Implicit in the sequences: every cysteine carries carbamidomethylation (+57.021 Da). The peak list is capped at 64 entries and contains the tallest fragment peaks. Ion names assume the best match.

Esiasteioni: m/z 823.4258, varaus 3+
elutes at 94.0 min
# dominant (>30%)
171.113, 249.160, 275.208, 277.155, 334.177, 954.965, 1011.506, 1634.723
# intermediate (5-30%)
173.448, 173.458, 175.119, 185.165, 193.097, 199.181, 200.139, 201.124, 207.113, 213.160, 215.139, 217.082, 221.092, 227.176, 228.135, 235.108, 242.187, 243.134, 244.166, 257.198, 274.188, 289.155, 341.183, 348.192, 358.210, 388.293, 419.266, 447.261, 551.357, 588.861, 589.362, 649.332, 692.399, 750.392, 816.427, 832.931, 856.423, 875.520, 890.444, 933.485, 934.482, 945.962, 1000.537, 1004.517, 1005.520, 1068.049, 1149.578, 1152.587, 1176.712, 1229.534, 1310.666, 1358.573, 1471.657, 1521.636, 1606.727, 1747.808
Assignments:
y2 +KK	275.208
y3 +I	388.293
y4 +Y	551.357
y9	1176.712
y9(2+)	588.861
y13(2+)	832.931
y14(2+) +D	890.444
y15(2+) +E	954.965
y16(2+) +I	1011.506
y17(2+) +L	1068.049
y18(2+) +Y	1149.578
b2 +VA	171.113
b3 +Y	334.177
b4 +L	447.261
y2-18	257.198
y15-18(2+)	945.962
a4	419.266
internal AYL	348.192
y9(2+) iso1	589.362
ID: VAYLIEDEEDDIRNIEYIKK [confident, 99%]
Modifications: none
Calculated mass: 2467.2482 Da
Error: +3.0 ppm
Intensity explained: 39%
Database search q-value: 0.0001
Protein: Cupin domain protein (HMPREF0397_1785, D5RF00)
Location: 58-77
Organism: Fusobacterium nucleatum
Neutral mass: 2467.256 Da
Order taken from the database: V1-A2, E8-D11, I12-E16
Probably co-isolated: GYISAFANAVYQNPK (2+, m/z 821.92): b2 221.092, y2 244.166, y3 358.210, y5 649.332, y8 933.485, y9 1004.517

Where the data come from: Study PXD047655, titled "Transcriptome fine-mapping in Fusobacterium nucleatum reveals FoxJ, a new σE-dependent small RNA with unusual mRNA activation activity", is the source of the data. Material from Fusobacterium nucleatum subsp. nucleatum ATCC 23726 was analysed. Sample conditions: strain: ATCC 23726; material: cells; genome: NZ_CP028109.1. The protein sample was treated with trypsin for digestion. Note that the data were acquired on Orbitrap Fusion with HCD fragmentation.